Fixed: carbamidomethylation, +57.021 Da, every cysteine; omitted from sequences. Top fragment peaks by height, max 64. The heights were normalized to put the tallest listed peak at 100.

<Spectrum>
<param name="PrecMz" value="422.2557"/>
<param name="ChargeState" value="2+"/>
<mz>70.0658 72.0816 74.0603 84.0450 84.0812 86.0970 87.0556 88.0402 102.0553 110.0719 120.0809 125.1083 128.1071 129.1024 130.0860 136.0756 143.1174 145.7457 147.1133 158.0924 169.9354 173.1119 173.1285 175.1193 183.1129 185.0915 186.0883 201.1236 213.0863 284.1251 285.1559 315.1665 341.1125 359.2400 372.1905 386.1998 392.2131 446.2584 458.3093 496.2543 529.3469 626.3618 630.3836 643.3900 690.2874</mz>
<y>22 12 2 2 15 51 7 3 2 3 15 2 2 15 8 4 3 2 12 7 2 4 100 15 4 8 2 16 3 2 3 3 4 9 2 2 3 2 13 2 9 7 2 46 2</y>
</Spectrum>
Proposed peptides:
1) SINAVALR | near certain
Modifications: none
Chemical formula: C36H66N12O11
Precursor mass error: -0.7 ppm
Backbone bonds with an ion: 5 of 7
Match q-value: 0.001
Precursor neutral mass: 842.497 Da
Assignments:
- 173.1285: a2
- 86.0970: imm. L/I
- 643.3900: y6
- 201.1236: b2
- 175.1193: y1
- 458.3093: y4
- 72.0816: imm. V
- 359.2400: y3
- 529.3469: y5
- 87.0556: imm. N
- 158.0924: y1-NH3
- 626.3618: y6-NH3
- 183.1129: b2-H2O
- 285.1559: int. NAV
- 315.1665: b3
- 386.1998: b4
- 186.0883: int. NA

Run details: Sample organism: Verticillium dahliae JR2. Conditions of this sample: strain: JR2; material: mycelium; medium: potato dextrose medium; time: 72 h growth; extract: GFP-Trap affinity pull-down. The peptides result from digestion with trypsin. For these measurements the instrument was Q Exactive HF. These are deconvoluted peaks, so an ion of higher charge, the precursor included, can appear at its 1+ m/z.